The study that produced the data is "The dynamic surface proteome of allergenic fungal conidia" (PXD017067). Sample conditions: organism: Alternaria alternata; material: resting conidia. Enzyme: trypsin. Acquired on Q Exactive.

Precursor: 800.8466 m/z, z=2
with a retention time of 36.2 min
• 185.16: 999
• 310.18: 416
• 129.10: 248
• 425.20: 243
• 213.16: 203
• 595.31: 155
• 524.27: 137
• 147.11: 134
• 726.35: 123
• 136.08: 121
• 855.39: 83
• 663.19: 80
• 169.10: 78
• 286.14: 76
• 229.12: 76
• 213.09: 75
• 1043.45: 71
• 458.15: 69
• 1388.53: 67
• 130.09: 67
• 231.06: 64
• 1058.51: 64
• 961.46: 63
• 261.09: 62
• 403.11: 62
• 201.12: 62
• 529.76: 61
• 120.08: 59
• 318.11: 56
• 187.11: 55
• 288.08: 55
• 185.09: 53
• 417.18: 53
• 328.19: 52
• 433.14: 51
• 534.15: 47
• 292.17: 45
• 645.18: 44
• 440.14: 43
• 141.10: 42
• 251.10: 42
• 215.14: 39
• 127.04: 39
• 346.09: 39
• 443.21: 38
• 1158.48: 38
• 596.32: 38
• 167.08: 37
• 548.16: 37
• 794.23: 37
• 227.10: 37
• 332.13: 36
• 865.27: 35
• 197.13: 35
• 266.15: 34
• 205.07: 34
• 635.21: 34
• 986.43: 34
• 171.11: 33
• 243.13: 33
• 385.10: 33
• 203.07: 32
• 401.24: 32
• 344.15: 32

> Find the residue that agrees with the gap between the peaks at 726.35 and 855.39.
The gap amounts to 129.04; the matching residue is glutamate (E) at residue mass 129.04.

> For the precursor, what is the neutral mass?
It is 1599.679 Da, since (m/z − 1.00728) × 2 gives that value.

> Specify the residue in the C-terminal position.
K, lysine.

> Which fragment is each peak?
y_1: 147.11
y_2: 310.18
y_3: 425.20
y_4: 524.27
y_5: 595.31
y_6: 726.35
y_7: 855.39
y_8: 986.43
y_9: 1043.45
y_10: 1158.48
y_12: 1388.53
b_2: 213.16
b_3: 328.19
b_4: 443.21
y_1-H2O: 129.10
y_1-NH3: 130.09
y_2-H2O: 292.17
a_2: 185.16
internal AV: 171.11
internal ID-CO: 201.12
internal DD-CO: 203.07
internal ID: 229.12
internal DD: 231.06
internal ME: 261.09
internal AVD: 286.14
internal DDG: 288.08
internal GME: 318.11
internal EMA: 332.13
internal IDD: 344.15
internal DDD: 346.09
internal DDDG: 403.11
internal MAVD: 417.18
internal DGME: 433.14
immonium Y: 136.08

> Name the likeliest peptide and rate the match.
VIDDDGMEMAVDYK
Posterior probability: 0.99

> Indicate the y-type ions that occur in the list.
y1, y2, y3, y4, y5, y6, y7, y8, y9, y10 and y12.